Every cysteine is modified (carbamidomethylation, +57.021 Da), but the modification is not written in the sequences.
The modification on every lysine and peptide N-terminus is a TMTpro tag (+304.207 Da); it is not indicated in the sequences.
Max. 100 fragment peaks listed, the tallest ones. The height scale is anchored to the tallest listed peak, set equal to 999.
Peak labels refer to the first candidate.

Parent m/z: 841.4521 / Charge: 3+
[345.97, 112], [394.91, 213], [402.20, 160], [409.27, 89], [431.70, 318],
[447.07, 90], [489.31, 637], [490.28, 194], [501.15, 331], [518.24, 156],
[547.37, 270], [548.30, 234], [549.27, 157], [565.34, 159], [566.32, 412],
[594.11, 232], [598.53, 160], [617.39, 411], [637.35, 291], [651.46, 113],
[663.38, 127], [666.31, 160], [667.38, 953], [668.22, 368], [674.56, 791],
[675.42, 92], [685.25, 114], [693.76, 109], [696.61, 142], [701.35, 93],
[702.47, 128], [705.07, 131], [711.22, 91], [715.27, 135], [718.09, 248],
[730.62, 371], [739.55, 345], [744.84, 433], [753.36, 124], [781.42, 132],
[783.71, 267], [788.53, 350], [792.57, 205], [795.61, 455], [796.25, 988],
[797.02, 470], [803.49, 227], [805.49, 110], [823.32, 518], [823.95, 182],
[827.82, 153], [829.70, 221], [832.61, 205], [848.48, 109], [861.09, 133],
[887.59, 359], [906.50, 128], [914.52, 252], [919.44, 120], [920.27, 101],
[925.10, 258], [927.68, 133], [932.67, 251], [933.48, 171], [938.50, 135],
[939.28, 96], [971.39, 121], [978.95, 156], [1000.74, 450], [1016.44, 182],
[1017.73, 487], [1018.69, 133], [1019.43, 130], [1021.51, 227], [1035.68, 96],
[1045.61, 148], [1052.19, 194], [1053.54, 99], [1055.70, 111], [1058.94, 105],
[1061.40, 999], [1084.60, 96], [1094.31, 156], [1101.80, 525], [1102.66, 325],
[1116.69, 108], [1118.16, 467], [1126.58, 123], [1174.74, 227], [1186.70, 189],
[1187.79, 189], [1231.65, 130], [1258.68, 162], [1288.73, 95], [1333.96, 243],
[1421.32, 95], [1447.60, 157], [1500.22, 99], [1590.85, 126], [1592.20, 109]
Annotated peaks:
- 402.20: y3 +VQR
- 489.31: y4 +S
- 617.39: y5 +Q
- 674.56: y6 +G
- 803.49: y7 +E
- 1045.61: y9 +IE
- 547.37: b2 +EI
- 788.53: b5 +GAI
- 887.59: b6 +V
- 1000.74: b7 +L
- 1186.70: b9 +GE
- 667.38: b10^2 +F
- 711.22: b11^2 +S
- 739.55: b12^2 +G
- 796.25: b13^2 +I
- 1017.73: b17^2
- 1061.40: b18^2 +S
- 1174.74: b20^2 +VQ
- 914.52: y8-H2O
- 730.62: b12-H2O^2
- 1101.80: b19-H2O^2
- 490.28: y4 isotope
Candidates:
  EIGAIVLGEFSGIEEGQSVQR, probability 0.99
PTMs: only the fixed ones; Monoisotopic mass: 2521.3349 Da; Precursor mass error: -0.2 ppm; Bonds covered: 15 of 20; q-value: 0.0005; Protein: ATP synthase subunit alpha (atpA, A0A5P2ANE4); Stretches of unproven order: E1-I2, G3-I5, G8-E9, V19-Q20

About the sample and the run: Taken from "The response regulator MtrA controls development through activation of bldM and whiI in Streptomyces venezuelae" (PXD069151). Sample source (organism): Streptomyces venezuelae. Digestion: trypsin. Spectra were acquired by CID fragmentation; the instrument was Orbitrap Eclipse. MS2 resolution: low (0.5 m/z tolerance).